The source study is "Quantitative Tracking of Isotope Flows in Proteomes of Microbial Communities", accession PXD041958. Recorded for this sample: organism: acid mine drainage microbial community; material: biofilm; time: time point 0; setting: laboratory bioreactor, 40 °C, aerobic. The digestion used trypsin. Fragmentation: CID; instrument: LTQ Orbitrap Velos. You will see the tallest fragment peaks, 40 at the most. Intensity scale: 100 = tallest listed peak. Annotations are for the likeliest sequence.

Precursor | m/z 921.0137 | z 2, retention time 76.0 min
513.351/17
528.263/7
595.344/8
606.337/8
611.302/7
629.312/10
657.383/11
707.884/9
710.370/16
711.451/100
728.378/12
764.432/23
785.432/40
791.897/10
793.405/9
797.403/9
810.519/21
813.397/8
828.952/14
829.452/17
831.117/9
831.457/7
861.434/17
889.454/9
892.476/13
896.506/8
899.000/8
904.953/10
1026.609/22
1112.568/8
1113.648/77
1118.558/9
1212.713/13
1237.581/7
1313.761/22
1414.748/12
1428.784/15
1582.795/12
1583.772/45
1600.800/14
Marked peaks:
y4 513.351
y6 711.451
y7 810.519
y9 1026.609
y10 1113.648
y11 1212.713
y12 1313.761
y12^2+ 657.383
y13 1428.784
y14^2+ 764.432
y15^2+ 828.952
b5 528.263
b6 629.312
b7 728.378
y8-NH3 896.506
b6-H2O 611.302
b7-H2O 710.370
b8-H2O 797.403
b11-H2O 1112.568
y15^2+ M+1 829.452
Suggested sequence: LAEVDTVSICVPTPLRK
Posterior probability: 99%
Other possibilities: -
Mods: none
Calculated monoisotopic mass: 1840.0128 Da
Bond coverage: 10 of 16
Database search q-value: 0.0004
Neutral mass: 1840.013 Da